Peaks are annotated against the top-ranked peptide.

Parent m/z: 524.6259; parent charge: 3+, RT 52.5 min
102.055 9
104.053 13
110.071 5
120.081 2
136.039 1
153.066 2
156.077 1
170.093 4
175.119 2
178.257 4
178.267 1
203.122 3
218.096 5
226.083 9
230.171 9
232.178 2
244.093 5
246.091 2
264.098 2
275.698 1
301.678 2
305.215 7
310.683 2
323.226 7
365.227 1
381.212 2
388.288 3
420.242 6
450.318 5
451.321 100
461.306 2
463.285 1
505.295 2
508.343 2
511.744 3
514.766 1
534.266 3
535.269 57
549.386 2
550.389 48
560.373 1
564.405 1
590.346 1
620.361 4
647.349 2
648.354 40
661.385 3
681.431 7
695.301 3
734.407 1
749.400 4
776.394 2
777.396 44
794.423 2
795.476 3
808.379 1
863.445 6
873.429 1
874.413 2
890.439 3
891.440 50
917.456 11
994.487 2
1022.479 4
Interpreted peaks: immonium E (102.055); immonium M (104.053); int(NM-CO) (218.096); int(EN-H2O) (226.083); int(EN) (244.093); int(NM) (246.091); y2++ (275.698); intact tag (305.215); b1 (420.242); y1 (451.321); b2 (535.269); y2 (550.389); a3 (620.361); b3 (648.354); y3 (681.431); a4 (749.400); b4 (777.396); y4 (795.476); a5 (863.445); b5-H2O (873.429); b5-NH3 (874.413); b5 (891.440); a6 (994.487); b6 (1022.479)
Best match: [+304.2071]-DDIENMVK[+304.2071]
Probability: 99%
Other possibilities: none
PTMs: a TMTpro tag on the N-terminus and a TMTpro tag on K8
Chemical formula: C55[13C]14H116N12[15N]4O22S
Monoisotopic mass: 1570.8522 Da
Mass error: +2.3 ppm
Cleavages seen: 7 of 7
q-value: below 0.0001
Protein match: Stress-70 protein, mitochondrial (Hspa9, P38647)
Species: Mus musculus
Neutral mass: 1570.856 Da
Order taken from the database: none

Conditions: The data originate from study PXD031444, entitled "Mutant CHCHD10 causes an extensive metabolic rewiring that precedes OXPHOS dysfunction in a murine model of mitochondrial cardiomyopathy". Species: Mus musculus. The sample: material: heart. The proteins were cleaved with trypsin. Fragment spectra were generated by HCD and measured on Orbitrap Fusion Lumos.